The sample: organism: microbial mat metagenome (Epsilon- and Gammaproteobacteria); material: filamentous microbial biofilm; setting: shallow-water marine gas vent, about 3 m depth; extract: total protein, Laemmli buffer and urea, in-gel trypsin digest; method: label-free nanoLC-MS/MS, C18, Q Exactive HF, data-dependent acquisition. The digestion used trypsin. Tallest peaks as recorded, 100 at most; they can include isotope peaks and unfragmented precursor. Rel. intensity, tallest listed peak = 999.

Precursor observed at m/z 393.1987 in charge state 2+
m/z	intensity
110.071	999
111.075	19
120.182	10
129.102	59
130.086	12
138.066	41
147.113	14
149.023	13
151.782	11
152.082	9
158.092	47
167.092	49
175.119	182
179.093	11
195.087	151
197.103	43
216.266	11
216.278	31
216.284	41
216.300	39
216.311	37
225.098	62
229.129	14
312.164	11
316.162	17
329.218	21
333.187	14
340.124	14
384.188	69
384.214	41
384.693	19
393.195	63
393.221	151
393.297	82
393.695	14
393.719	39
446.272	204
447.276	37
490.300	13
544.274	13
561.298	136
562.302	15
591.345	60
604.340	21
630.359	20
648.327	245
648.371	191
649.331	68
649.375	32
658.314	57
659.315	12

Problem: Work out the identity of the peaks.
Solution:
  175.12 y1 +R
  333.19 y3 +SA
  446.27 y4 +L
  561.30 y5 +D
  648.33 y6 +S
  225.10 b2 +HS
  340.12 b3 +D
  158.09 y1-NH3
  229.13 y2-NH3
  316.16 y3-NH3
  544.27 y5-NH3
  197.10 a2
  393.20 precursor^2
  110.07 imm. H
  111.08 imm. H isotope
  393.70 precursor^2 isotope
  447.28 y4 isotope
  562.30 y5 isotope
  649.33 y6 isotope

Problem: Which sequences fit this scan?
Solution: HSDLSAR
How sure: 98%

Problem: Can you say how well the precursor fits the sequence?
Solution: We calculate m/z 393.1987, so the error is +0.1 ppm.

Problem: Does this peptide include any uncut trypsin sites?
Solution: Zero missed sites.